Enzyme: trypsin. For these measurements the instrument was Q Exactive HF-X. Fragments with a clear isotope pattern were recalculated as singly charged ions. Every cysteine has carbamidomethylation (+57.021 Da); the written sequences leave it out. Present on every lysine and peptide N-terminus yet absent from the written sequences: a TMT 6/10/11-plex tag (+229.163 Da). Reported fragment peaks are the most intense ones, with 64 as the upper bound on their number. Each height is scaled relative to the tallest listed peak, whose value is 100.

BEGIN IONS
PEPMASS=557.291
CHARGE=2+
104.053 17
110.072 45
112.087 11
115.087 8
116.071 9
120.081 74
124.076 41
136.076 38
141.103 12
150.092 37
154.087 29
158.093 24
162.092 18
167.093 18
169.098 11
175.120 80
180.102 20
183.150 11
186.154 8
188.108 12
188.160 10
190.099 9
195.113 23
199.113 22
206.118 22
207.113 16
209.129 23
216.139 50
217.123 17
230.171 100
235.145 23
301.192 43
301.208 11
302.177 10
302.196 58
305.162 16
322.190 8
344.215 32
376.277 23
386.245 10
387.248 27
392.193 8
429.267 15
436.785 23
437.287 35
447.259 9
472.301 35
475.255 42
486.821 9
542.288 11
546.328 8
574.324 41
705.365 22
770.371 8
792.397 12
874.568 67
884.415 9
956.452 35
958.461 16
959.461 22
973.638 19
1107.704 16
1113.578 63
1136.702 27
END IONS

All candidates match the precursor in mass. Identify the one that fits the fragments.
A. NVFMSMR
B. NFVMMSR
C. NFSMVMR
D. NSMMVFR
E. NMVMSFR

Which one? E, NMVMSFR.

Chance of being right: 0.98
Ion assignments: 175.120 = y1; 322.190 = y2; 770.371 = y6; 344.215 = b1; 475.255 = b2; 574.324 = b3; 705.365 = b4; 792.397 = b5; 158.093 = y1-NH3; 305.162 = y2-NH3; 392.193 = y3-NH3; 447.259 = a2; 546.328 = a3; 1113.578 = parent; 104.053 = imm M; 112.087 = imm R-NH3; 120.081 = imm F; 230.171 = intact tag